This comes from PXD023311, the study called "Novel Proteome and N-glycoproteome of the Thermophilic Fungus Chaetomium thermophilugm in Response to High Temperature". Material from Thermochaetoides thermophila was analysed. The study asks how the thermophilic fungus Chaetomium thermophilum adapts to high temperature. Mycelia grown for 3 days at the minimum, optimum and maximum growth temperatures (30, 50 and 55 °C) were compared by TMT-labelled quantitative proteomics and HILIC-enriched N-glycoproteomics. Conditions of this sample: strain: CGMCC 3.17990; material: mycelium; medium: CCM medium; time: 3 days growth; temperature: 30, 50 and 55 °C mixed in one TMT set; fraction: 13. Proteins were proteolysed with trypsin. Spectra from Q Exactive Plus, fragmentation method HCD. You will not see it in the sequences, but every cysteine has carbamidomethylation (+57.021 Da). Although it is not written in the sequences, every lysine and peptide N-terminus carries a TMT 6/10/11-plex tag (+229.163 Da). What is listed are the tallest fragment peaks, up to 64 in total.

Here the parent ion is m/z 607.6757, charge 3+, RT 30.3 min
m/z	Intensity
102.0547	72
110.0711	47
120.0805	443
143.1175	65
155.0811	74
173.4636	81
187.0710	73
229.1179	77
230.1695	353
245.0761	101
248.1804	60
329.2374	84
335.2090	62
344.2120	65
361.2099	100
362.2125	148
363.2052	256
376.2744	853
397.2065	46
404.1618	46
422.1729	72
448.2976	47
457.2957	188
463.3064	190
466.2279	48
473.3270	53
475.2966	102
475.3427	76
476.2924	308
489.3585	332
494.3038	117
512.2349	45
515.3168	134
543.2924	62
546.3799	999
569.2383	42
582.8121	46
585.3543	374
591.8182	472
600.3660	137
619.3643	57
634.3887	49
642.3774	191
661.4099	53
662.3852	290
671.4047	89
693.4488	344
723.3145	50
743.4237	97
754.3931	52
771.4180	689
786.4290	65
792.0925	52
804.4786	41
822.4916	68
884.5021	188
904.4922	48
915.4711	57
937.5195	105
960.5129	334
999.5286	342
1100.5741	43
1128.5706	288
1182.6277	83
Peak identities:
* 102.0547 = Imm-E
* 120.0805 = Imm-F
* 187.0710 = internal GE
* 229.1179 = internal LD
* 230.1695 = intact tag
* 245.0761 = internal DQ(+0.98)
* 344.2120 = b(1)
* 376.2744 = y(1)
* 457.2957 = b(2)
* 489.3585 = y(2)
* 546.3799 = y(3)
* 585.3543 = b(3)
* 642.3774 = b(4)
* 693.4488 = y(4)
* 743.4237 = a(5)
* 754.3931 = b(5)-NH3
* 771.4180 = b(5)
* 822.4916 = y(5)
* 884.5021 = b(6)
* 937.5195 = y(6)
* 999.5286 = b(7)
* 1100.5741 = a(8)
* 1128.5706 = b(8)
Top candidate: NIQGELDQ(+0.98)FGLK
Conf.: 99%
Other candidates: n/a
Theoretical neutral mass: 1820.0086 Da | Precursor error: -1.8 ppm | Matched intensity: 60% | Organism: Chaetomium thermophilum | Observed mass: 1820.005 Da | Order not shown by the fragments: none